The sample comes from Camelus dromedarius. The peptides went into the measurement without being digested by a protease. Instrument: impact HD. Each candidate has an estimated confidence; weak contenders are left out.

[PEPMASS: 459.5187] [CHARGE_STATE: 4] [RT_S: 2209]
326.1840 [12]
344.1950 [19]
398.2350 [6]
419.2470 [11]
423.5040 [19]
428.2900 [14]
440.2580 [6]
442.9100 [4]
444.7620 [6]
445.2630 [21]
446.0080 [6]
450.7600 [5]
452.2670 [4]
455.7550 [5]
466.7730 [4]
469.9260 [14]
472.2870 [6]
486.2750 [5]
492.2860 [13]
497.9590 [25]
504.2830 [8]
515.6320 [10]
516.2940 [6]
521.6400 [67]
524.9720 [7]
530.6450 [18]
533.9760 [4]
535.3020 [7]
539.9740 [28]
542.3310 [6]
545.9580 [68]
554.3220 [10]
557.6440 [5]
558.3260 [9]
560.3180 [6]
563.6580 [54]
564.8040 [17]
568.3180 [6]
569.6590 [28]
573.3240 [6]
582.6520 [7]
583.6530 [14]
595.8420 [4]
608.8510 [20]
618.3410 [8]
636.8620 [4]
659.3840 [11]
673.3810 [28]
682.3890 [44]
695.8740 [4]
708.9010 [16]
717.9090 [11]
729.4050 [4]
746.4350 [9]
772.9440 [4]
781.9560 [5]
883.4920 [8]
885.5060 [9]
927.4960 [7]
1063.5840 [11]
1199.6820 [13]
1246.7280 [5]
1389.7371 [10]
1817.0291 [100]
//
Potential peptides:
1. GSKAKFAGRSFRNPLAK, probability 0.99
Modifications: none; Chemical formula: C82H135N27O21; Bonds covered: 11 of 16; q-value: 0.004; Source protein: Enolase (Cadr_000013178, A0A5N4DC45); Precursor neutral mass: 1834.046 Da; Residues the ladder does not order: A7-R9, S10-R12, P14-L15
Assignments: b4-H2O 326.1840; b4 344.1950; y15^4+ 423.5040; y4 428.2900; y16^4+ 445.2630; b9^2+ 452.2670; y8^2+ 466.7730; b13^3+ 469.9260; b5 472.2870; y13^3+ 497.9590; y14^3+ 521.6400; b15^3+ 539.9740; y5 542.3310; b11-H2O^2+ 560.3180; b16^3+ 563.6580; y11^2+ 608.8510; y12-H2O^2+ 673.3810; y12^2+ 682.3890; b13-NH3^2+ 695.8740; b8-H2O 729.4050; y13^2+ 746.4350; y14-H2O^2+ 772.9440; y14^2+ 781.9560; b9-H2O 885.5060; y11-NH3 1199.6820; b13-H2O 1389.7371